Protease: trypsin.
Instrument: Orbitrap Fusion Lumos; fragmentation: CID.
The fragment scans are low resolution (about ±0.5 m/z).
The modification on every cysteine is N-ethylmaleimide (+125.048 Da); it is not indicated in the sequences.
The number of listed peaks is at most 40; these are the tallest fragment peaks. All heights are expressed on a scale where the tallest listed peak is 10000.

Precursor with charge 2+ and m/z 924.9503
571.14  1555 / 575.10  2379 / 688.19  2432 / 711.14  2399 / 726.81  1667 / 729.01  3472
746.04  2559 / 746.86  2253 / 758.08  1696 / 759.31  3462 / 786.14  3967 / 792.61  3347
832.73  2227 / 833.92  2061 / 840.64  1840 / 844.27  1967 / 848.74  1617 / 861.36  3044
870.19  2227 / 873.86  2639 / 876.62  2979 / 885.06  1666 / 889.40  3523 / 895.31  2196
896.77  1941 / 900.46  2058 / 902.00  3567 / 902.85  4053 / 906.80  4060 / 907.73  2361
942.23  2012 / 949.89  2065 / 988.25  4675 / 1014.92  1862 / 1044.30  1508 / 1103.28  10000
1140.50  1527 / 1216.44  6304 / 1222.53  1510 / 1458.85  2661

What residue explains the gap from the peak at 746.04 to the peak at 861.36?
The observed gap, 115.32, agrees with the residue mass of aspartate (D), 115.03.

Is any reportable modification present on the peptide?
No.

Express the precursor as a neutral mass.
The calculation (m/z − 1.00728) × 2 returns 1847.886 Da.

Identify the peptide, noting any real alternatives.
YNLNQIDNDALEDAIK, near certain

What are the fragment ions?
y_5+ 575.10
y_6+ 688.19
b_6+ 746.04
y_7+ 759.31
y_14++ 786.14
b_7-NH3+ 844.27
b_7+ 861.36
y_9+ 988.25
y_10+ 1103.28
y_11+ 1216.44

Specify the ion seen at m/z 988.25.
m/z 988.25, ion y_9+, the last 9 residues (NDALEDAIK), charge 1+.

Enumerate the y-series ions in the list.
y5, y6, y7, y9, y10, y11 and y14.